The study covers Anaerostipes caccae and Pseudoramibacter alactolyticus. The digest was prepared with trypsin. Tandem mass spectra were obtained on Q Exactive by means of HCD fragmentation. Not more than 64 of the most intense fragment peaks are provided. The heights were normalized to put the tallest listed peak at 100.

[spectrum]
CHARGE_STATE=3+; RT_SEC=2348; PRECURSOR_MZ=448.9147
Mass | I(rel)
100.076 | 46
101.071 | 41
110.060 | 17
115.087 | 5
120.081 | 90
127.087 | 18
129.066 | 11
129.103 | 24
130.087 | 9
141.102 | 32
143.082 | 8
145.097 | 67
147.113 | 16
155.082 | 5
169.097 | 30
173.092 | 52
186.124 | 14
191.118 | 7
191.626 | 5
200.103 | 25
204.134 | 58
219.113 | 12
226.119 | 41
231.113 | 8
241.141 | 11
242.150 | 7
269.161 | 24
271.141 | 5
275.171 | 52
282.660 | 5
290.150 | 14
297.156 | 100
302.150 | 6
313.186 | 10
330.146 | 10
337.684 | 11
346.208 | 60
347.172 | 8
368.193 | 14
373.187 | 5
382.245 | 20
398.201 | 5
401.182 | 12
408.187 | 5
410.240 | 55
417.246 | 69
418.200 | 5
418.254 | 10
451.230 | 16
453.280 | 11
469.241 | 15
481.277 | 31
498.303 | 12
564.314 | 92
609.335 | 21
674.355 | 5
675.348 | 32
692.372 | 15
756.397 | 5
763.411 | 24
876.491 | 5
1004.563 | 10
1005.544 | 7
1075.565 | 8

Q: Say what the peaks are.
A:
297.16 → int PAGA
564.31 → y6
120.08 → F immonium
417.25 → y5
145.10 → a2
346.21 → y4
204.13 → y2
410.24 → int PAGAI
275.17 → y3
173.09 → b2
101.07 → Q immonium
226.12 → int PAG
141.10 → int PA-CO
675.35 → y7-NH3
481.28 → int PAGAIA
169.10 → int PA
200.10 → int AQ
763.41 → y8
129.10 → y1-H2O
147.11 → y1
451.23 → b6-H2O
469.24 → b6
692.37 → y7
186.12 → y2-H2O
290.15 → int FAA
219.11 → int FA
129.07 → int AG
313.19 → int IAQ
130.09 → y1-NH3
347.17 → int AQF
143.08 → int AA
191.12 → int FA-CO
242.15 → a3
155.08 → b2-H2O
876.49 → y9
271.14 → int AAAG
282.66 → y6(2+)
115.09 → int AA-CO
398.20 → b5

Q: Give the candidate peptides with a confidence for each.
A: ATPAGAIAQFAAAGK
Confidence: high
Runners-up: -

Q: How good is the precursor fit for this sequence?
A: The error is +1.9 ppm relative to the theoretical m/z of 448.9139.

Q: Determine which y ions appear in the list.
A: y1, y2, y3, y4, y5, y6, y7, y8 and y9.